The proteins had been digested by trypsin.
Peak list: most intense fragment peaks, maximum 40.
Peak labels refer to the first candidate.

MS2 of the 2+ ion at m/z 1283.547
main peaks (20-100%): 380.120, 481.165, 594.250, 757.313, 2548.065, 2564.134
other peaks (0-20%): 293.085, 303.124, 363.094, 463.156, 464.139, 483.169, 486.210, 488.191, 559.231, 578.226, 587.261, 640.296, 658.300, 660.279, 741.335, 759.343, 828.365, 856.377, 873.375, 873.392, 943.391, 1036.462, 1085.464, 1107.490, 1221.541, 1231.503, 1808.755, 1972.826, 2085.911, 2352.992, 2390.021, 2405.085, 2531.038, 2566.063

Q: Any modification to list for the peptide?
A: Yes, as follows: carbamidomethylation on C24.

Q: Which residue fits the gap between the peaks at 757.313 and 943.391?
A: Measured gap 186.078 versus residue mass 186.079: a match to tryptophan (W).

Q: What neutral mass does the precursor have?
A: 2565.079 Da, the result of (m/z minus 1.00728) times 2.

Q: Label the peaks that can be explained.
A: 293.09 y2 +NC[+57.0215], 380.12 y3 +S, 481.17 y4 +T, 594.25 y5 +I, 757.31 y6 +Y, 943.39 y7 +W, 1231.50 y11, 486.21 b5, 587.26 b6 +T, 658.30 b7 +A, 759.34 b8 +T, 873.39 b9 +N, 1036.46 b10 +Y, 1107.49 b11 +A, 1221.54 b12 +N, 1972.83 b19, 2085.91 b20 +I, 363.09 y3-NH3, 463.16 y4-H2O, 464.14 y4-NH3, 640.30 b7-H2O, 741.34 b8-H2O, 856.38 b9-NH3, 2566.06 precursor

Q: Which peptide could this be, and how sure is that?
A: VDGVDTATNYANNGGSSWYITSNC[+57.0215]
Confidence: 90%

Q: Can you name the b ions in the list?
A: b5, b6, b7, b8, b9, b10, b11, b12, b19 and b20.

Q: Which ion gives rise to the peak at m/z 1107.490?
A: The peak at m/z 1107.490 is the ion b11, which here means the first 11 residues (VDGVDTATNYA), charge 1+.

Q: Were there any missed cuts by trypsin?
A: No missed cleavages.

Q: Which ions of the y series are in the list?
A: y2, y3, y4, y5, y6, y7 and y11.